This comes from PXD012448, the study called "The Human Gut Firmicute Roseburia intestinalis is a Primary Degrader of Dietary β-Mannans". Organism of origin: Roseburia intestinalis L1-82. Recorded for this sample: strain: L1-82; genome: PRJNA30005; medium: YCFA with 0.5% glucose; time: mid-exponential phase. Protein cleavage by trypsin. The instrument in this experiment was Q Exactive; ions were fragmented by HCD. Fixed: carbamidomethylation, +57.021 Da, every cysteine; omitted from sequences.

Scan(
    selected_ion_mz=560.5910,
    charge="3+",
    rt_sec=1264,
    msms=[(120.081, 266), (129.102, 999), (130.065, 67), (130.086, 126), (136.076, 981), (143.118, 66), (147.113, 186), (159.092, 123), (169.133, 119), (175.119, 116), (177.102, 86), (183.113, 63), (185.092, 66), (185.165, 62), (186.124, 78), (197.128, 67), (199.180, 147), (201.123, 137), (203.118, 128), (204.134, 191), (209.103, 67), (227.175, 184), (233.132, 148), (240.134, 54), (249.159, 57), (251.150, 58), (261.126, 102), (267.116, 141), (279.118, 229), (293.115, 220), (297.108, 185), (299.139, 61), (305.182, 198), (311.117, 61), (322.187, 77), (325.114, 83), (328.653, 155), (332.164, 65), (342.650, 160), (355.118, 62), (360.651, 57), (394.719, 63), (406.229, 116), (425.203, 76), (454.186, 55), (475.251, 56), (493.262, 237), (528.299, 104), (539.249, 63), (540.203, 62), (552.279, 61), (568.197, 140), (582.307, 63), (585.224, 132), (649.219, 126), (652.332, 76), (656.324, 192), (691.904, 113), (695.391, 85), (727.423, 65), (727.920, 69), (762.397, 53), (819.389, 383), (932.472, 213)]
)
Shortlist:
1. M[+15.9949]FGCHVIYYSTTGK (98%)
Mods: oxidation on M1 | Elemental formula: C75H110N18O22S2 | Theoretical neutral mass: 1678.7483 Da | Bond coverage: 9 of 13 | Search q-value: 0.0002 | Organism: Roseburia intestinalis | Precursor neutral mass: 1678.751 Da | Residues whose order the peaks leave open: M1-H5
Ion assignments: 147.113 [y1] | 204.134 [y2] | 305.182 [y3] | 406.229 [y4] | 493.262 [y5] | 656.324 [y6] | 819.389 [y7] | 932.472 [y8] | 649.219 [b5] | 325.114 [b5++] | 129.102 [y1-H2O] | 130.086 [y1-NH3] | 186.124 [y2-H2O] | 475.251 [y5-H2O] | 585.224 [b5-CH4SO] | 267.116 [a2] | 355.118 [int. GCH] | 454.186 [int. GCHV] | 120.081 [imm(F)] | 136.076 [imm(Y)]